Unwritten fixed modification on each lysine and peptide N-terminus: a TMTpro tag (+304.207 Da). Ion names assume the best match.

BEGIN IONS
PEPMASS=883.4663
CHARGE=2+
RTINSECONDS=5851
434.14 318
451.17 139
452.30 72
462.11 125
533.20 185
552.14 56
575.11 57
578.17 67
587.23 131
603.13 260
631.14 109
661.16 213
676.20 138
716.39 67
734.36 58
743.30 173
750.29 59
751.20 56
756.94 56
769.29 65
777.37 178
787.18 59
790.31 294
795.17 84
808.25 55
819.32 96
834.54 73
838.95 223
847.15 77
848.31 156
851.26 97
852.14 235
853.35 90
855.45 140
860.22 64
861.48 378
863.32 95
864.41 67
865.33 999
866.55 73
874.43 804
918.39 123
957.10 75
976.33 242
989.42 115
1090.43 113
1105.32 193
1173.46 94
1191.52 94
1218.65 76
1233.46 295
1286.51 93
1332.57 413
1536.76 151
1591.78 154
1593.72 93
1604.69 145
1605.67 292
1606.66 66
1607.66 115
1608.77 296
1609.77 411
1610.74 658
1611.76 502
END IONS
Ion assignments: 462.11 y4, 575.11 y5 +L, 676.20 y6 +T, 777.37 y7 +T, 848.31 y8 +A, 976.33 y9 +Q, 1105.32 y10 +E, 1233.46 y11 +Q, 1332.57 y12 +V, 434.14 b1 +E, 533.20 b2 +V, 661.16 b3 +Q, 790.31 b4 +E, 918.39 b5 +Q, 989.42 b6 +A, 1090.43 b7 +T, 1191.52 b8 +T, 1591.78 b12, 1173.46 b8-H2O, 1286.51 b9-H2O, 874.43 prec-H2O^2
Peptide matches:
  EVQEQATTLGTER, very strong
Mods: only the fixed ones
Calculated mass: 1764.9178 Da
Precursor mass error: +0.1 ppm
Share of listed intensity explained: 38%
Precursor neutral mass: 1764.918 Da

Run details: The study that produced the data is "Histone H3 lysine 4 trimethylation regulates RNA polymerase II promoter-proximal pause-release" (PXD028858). Biological source: Mus musculus. Conditions of this sample: strain: E14 embryonic stem cells, DPY30-mAID; material: cells; extract: immunoprecipitate; mixed conditions: vehicle (DMSO) 0 h and auxin 8 h; anti-RNA polymerase II and IgG control pull-downs. Digested with trypsin. MS2 spectra: CID, acquired on Orbitrap Fusion Lumos. Fragment m/z values are accurate only to about 0.5.